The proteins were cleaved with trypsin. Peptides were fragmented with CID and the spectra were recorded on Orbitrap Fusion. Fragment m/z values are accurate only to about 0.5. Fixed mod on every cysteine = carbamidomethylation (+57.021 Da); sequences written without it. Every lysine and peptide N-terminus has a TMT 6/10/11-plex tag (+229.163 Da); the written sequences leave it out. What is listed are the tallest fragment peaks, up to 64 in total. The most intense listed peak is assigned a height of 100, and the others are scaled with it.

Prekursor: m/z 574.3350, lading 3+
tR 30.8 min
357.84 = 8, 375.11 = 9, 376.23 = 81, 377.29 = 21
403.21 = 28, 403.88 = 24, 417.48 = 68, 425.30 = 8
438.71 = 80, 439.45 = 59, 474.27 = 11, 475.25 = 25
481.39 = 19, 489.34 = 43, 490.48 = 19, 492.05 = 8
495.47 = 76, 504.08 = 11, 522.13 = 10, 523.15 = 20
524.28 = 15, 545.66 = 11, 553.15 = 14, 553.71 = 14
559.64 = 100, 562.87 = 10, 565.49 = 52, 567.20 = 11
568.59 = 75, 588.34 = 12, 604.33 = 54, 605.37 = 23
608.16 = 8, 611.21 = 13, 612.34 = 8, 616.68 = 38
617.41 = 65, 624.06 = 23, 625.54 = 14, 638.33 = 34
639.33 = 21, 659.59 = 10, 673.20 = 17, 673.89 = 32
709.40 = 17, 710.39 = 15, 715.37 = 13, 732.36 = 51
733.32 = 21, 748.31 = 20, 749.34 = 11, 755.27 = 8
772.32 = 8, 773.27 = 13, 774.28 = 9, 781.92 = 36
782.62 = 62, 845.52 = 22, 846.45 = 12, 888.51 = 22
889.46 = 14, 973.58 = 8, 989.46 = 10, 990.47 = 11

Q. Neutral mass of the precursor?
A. 1719.983 Da. Working: subtract the proton mass 1.00728 from the m/z, then multiply by 3.

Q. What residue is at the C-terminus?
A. The residue is lysine (K).

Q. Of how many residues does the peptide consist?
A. 11 amino acid residues.

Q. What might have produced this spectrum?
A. YAFHGALQDLK (prob. 0.99)

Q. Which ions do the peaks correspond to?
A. y1 = 376.23, y1 13C = 377.29, b5 2+ = 403.21, b6 2+ = 438.71, y2 = 489.34, y2 13C = 490.48, b7 2+ = 495.47, b8 2+ = 559.64, precursor-H2O 3+ = 568.59, y3 = 604.33, y3 13C = 605.37, b3 = 611.21, b9 2+ = 616.68, y4-NH3 = 715.37, y4 = 732.36, y4 13C = 733.32, b4 = 748.31, b4 13C = 749.34, y5 = 845.52, y5 13C = 846.45, y7 = 973.58, b7 = 989.46

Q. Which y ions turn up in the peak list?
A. y1, y2, y3, y4, y5 and y7.

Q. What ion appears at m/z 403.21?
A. The identity of the m/z 403.21 peak is b5 2+: the first 5 residues (YAFHG), charge 2+.